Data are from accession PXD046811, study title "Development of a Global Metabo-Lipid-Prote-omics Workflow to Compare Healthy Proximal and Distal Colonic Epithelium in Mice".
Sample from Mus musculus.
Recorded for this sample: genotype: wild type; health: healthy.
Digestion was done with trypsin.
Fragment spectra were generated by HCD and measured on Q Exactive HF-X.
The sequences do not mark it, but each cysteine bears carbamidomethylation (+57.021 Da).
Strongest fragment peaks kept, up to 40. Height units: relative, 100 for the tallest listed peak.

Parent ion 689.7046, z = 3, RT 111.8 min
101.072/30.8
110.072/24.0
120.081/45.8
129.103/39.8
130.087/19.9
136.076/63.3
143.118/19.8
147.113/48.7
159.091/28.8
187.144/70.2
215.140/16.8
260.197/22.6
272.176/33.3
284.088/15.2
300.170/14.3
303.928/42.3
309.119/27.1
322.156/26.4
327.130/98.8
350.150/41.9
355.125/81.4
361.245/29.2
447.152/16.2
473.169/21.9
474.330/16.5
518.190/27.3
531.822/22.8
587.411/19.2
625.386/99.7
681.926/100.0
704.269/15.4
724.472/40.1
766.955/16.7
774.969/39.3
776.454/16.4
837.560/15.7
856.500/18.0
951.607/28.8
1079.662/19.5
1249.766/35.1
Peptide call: not identified
Observed mass: 2066.092 Da